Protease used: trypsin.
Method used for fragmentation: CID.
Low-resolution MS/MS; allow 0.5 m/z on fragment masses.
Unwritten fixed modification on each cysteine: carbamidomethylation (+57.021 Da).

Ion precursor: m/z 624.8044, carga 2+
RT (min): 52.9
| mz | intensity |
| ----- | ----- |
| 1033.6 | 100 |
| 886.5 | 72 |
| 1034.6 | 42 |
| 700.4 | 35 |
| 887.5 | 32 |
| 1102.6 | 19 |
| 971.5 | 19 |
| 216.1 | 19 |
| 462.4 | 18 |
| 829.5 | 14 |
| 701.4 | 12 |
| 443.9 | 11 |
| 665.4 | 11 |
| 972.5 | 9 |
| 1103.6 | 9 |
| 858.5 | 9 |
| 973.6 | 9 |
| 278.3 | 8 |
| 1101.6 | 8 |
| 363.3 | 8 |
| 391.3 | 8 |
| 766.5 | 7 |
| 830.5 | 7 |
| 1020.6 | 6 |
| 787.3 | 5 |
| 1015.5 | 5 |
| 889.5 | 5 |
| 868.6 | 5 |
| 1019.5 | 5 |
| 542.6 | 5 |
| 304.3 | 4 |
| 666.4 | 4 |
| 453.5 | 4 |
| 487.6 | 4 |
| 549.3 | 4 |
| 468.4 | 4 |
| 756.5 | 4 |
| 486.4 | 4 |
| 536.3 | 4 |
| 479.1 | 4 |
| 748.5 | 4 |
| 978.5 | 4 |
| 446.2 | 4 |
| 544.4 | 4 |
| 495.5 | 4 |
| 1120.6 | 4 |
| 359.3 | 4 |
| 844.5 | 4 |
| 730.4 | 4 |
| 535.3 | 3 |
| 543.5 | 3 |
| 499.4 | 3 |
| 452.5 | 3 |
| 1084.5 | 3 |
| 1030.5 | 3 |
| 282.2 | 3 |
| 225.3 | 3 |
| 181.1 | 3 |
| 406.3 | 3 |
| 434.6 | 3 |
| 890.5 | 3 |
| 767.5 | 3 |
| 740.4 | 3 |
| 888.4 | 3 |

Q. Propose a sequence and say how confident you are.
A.
#1 SQFGETHALMK (confidence 99%)

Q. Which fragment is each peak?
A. b2 = 216.1 | y2 = 278.3 | b3 = 363.3 | y3 = 391.3 | y8²⁺ = 443.9 | y4 = 462.4 | b5 = 549.3 | y6 = 700.4 | y6 M+1 = 701.4 | b7 = 787.3 | y7 = 829.5 | b8 = 858.5 | y8-H2O = 868.6 | y8 = 886.5 | y8 M+1 = 887.5 | b9 = 971.5 | b9 M+1 = 972.5 | y9-H2O = 1015.5 | y9 = 1033.6 | y9 M+1 = 1034.6 | b10-H2O = 1084.5 | b10 = 1102.6 | b10 M+1 = 1103.6

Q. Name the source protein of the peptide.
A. Type I restriction enzyme endonuclease subunit (hsdR, Q6MH63, Bdellovibrio bacteriovorus), residues 449 to 459.

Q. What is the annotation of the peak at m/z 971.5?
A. That peak, m/z 971.5, is b9: the first 9 residues (SQFGETHAL), charge 1+.

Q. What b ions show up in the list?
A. b2, b3, b5, b7, b8, b9 and b10.

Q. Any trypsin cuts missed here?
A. There are none.